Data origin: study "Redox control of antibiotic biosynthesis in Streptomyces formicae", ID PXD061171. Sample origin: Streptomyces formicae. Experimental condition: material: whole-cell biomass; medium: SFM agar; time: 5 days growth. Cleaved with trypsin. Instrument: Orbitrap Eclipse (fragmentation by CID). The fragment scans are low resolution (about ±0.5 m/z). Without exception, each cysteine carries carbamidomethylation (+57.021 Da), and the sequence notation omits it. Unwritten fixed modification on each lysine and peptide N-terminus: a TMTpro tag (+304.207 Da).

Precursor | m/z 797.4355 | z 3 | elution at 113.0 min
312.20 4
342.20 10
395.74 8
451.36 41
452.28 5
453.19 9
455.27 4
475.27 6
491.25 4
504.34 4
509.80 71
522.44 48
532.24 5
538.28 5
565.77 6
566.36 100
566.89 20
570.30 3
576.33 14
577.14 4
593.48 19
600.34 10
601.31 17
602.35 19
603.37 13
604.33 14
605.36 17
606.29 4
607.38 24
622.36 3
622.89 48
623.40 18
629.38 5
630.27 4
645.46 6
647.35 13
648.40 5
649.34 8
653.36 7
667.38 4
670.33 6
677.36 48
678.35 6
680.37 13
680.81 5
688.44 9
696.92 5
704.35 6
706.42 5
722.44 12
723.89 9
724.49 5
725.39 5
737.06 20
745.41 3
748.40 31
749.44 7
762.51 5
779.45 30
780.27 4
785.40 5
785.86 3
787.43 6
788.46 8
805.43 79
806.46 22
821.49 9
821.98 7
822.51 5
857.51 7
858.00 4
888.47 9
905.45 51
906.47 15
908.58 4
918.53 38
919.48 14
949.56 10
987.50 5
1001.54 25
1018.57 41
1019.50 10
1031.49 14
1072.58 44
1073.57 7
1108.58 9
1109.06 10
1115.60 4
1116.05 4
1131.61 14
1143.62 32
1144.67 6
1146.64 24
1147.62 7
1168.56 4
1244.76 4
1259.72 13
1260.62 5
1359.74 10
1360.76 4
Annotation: {"y2 +HR": 312.20, "y3 +Y": 475.27, "y4 +T": 576.33, "y6 +AT": 748.40, "y7 +G": 805.43, "y8 +L": 918.53, "y9 +L": 1031.49, "y10 +D": 1146.64, "y11 +L": 1259.72, "b2 +AD": 491.25, "b5^2 +ADI": 395.74, "b6 +D": 905.45, "b7 +L": 1018.57, "b7^2": 509.80, "b8 +L": 1131.61, "b9 +L": 1244.76, "b9^2": 622.89, "b10 +D": 1359.74, "b10^2": 680.37, "b11^2 +L": 737.06, "b13^2 +LG": 821.98, "b18^2": 1109.06, "y7-18": 787.43, "b16-18^2": 949.56, "a4": 649.34, "y5 or b4": 677.36, "y4+i": 577.14, "y6+i": 749.44, "y7+i": 806.46, "b6+i": 906.47, "y8+i": 919.48, "b7+i": 1019.50, "y10+i": 1147.62, "y11+i": 1260.62, "b10+i": 1360.76}
Match: ADADIDLLLDLLGATTYHR (almost certain, 98%)
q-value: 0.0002 | From protein: Transcriptional regulator, TetR family (KY5_0881c, A0A291Q2F0) | Position in protein: 164-182 | Taxon: Streptomyces formicae | Order taken from the database: A1-D2, A3-I5, A14-T15